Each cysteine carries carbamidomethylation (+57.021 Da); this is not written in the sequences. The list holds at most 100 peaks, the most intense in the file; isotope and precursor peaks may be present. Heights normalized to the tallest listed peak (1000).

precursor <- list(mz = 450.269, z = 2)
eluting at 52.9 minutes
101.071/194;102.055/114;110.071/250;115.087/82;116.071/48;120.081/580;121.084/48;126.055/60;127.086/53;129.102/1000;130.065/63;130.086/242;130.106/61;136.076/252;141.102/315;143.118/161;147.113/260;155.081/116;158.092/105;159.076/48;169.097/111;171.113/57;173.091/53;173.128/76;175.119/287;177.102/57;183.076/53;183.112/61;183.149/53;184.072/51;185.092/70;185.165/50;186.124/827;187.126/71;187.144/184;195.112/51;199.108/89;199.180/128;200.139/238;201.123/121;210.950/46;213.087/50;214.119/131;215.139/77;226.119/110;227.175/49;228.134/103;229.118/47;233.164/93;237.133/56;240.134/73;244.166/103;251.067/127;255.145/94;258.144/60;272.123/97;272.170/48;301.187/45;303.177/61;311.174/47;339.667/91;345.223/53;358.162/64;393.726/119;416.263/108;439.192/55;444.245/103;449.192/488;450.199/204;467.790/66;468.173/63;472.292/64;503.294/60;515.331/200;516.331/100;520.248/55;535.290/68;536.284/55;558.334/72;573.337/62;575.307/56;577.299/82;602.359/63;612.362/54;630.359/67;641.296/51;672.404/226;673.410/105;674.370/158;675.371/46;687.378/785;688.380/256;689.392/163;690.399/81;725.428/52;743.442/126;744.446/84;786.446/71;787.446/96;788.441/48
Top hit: LPSVQLSR
Estimated probability: 0.90
Other candidates: none in contention
Formula: C39H70N12O12 | Explained intensity: 10% | Cleavages seen: 5 of 7 | Species: Chlorella vulgaris | Measured neutral mass: 898.523 Da
Interpreted peaks: 175.119 (y1), 101.071 (imm(Q)), 689.392 (y6), 393.726 (y7^2), 158.092 (y1-NH3), 690.399 (y6+i), 786.446 (y7), 602.359 (y5), 503.294 (y4), 183.149 (a2), 725.428 (b7)

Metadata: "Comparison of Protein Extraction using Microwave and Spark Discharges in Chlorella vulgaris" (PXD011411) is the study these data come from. Sample species: Chlorella vulgaris. Experimental condition: material: whole cells; treatment: spark discharge; extract: pellet; time: directly processed. Proteins were digested with trypsin. Spectra were recorded on Q Exactive using HCD fragmentation.